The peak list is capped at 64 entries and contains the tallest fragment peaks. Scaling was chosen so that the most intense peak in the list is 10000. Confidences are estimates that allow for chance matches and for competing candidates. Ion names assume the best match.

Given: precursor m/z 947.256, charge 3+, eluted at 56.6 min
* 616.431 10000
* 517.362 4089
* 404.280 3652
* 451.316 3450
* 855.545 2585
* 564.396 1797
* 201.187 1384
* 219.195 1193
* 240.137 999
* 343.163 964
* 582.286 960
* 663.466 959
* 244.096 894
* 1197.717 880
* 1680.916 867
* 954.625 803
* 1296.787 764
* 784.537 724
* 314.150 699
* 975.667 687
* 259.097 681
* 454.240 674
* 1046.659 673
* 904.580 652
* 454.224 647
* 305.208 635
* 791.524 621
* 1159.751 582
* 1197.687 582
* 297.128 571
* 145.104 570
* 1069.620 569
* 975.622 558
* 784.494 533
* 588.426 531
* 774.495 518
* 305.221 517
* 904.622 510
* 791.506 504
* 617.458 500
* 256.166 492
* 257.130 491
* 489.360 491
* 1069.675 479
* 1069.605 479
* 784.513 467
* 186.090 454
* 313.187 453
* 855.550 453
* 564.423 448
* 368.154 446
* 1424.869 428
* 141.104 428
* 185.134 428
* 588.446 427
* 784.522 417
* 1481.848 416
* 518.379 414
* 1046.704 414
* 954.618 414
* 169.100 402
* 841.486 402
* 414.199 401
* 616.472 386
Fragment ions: [(451.316, "y1+"), (564.396, "y2+"), (663.466, "y3+"), (791.524, "y4+"), (904.622, "y5+"), (975.667, "y6+"), (1046.704, "y7+"), (1159.751, "y8+"), (404.280, "b1+"), (517.362, "b2+"), (616.431, "b3+"), (784.522, "b5+"), (855.550, "b6+"), (954.625, "b7+"), (1069.675, "b8+"), (1197.717, "b9+"), (1296.787, "b10+"), (1424.869, "b11+"), (1481.848, "b12+"), (774.495, "y4-NH3+"), (588.446, "a3+"), (256.166, "ALA internal"), (313.187, "QAL internal"), (414.199, "AVDQ internal"), (582.286, "PAAVDQ internal")]
Proposed sequence: [iTRAQ8plex]-VLVPAAVDQVQGQALAALQVLK[iTRAQ8plex] (99%)
PTMs: an iTRAQ 8-plex tag on the N-terminus and an iTRAQ 8-plex tag on K22; Chemical formula: C115[13C]14H223N33[15N]2O35; Theoretical neutral mass: 2838.7156 Da; Explained intensity: 57%; Cleavages seen: 19 of 21

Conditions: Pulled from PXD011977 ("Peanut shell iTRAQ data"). The sample is from Arachis hypogaea. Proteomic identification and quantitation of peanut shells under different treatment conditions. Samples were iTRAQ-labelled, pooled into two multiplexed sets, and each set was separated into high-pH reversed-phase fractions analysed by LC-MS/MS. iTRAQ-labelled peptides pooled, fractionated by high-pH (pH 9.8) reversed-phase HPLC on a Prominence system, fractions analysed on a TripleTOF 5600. Sample details: run type: fraction series; material: shell; extract: high-pH reversed-phase peptide fraction; itraq channels: mixed treatment conditions. The sample was digested using trypsin. What were the spectra measured on? TripleTOF 5600.